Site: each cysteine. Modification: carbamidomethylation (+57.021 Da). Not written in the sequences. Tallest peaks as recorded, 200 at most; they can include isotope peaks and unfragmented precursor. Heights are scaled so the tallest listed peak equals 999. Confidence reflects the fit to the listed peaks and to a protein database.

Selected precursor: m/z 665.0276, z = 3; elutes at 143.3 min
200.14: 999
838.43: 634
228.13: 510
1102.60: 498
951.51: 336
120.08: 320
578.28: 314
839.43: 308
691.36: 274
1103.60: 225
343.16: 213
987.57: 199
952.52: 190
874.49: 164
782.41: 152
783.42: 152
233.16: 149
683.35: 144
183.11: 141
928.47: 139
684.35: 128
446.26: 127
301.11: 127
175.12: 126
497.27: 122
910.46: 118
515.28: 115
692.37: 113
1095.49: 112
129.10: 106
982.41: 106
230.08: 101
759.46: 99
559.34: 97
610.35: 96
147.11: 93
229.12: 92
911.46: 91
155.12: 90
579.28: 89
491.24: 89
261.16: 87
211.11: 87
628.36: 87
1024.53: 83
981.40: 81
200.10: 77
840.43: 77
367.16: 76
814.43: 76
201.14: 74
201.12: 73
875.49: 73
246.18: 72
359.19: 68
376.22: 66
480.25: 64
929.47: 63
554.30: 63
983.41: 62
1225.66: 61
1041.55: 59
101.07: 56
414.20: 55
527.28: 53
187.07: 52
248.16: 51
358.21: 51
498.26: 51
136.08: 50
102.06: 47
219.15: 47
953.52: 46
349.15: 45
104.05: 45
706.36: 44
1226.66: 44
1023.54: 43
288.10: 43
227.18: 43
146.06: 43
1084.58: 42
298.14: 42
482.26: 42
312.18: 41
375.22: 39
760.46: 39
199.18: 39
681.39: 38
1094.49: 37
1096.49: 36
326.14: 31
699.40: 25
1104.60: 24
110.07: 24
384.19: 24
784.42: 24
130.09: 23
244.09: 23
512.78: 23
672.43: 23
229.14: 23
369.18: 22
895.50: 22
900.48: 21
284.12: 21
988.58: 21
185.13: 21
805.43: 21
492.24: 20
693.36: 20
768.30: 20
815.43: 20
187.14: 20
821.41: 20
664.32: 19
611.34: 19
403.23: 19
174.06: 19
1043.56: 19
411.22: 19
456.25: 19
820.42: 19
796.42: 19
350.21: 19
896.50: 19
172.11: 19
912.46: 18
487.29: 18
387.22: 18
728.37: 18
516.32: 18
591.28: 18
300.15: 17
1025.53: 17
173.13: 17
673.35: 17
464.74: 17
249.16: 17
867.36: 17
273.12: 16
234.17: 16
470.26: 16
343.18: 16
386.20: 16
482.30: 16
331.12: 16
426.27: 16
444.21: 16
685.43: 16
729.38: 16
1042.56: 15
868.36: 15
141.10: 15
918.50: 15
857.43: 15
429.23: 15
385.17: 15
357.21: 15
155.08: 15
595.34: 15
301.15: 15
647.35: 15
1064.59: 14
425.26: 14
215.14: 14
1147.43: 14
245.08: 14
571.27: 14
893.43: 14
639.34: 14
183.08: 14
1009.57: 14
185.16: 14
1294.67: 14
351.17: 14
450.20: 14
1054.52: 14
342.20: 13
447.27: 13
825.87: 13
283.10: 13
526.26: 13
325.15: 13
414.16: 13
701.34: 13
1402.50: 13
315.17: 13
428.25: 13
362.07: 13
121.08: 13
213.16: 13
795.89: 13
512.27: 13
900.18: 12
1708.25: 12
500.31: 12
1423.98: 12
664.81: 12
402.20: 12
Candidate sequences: {"QATTIIADNIIFLSDQTK picked at isotope +1": "fairly high, 90%"}
Modifications: none
Bonds covered: 16 of 17
Source protein: Single-stranded DNA-binding protein, mitochondrial (SSBP1, Q04837)
Position in protein: 128-145
Precursor neutral mass: 1992.061 Da (M+1 peak)
Residues whose order the peaks leave open: Q1-A2
Fragment annotation:
101.07: a_1
120.08: Imm-F
121.08: Imm-F M+1
129.10: y_1-18
130.09: y_1-17
147.11: y_1
172.11: a_2
183.08: b_2-17
200.10: b_2
248.16: y_2
249.16: y_2 M+1
284.12: b_3-17
300.15: internal IAD
301.11: internal ADN
301.15: b_3
331.12: internal SDQ
343.16: internal DNI
358.21: y_3-18
359.19: y_3-17
376.22: y_3
384.19: b_4-18
385.17: b_4-17
387.22: internal ATTI
402.20: b_4
414.20: internal IADN
444.21: internal LSDQ
456.25: internal DNII
487.29: a_5
491.24: y_4
492.24: y_4 M+1
497.27: b_5-18
498.26: b_5-17
515.28: b_5
578.28: y_5
579.28: y_5 M+1
610.35: b_6-18
611.34: b_6-17
628.36: b_6
673.35: y_6-18
681.39: b_7-18
691.36: y_6
692.37: y_6 M+1
699.40: b_7
796.42: b_8-18
814.43: b_8
815.43: b_8 M+1
820.42: y_7-18
821.41: y_7-18 M+1
838.43: y_7
839.43: y_7 M+1
840.43: y_7 M+2
900.48: a_9
910.46: b_9-18
911.46: b_9-18 M+1
912.46: b_9-18 M+2
928.47: b_9
929.47: b_9 M+1
951.51: y_8
952.52: y_8 M+1
953.52: y_8 M+2
1023.54: b_10-18
1024.53: b_10-17
1025.53: b_10-17 M+1
1041.55: b_10
1042.56: b_10 M+1
1043.56: b_10 M+2
1064.59: y_9

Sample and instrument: organism=Homo sapiens. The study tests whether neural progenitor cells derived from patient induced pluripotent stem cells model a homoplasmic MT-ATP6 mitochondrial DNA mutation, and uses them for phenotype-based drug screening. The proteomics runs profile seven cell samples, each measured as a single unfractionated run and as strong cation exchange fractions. Experimental condition: method: strong cation exchange fractionation; extract: strong cation exchange peptide fraction; fraction: SCX fraction 4. enzyme=trypsin. Dissociation method: HCD.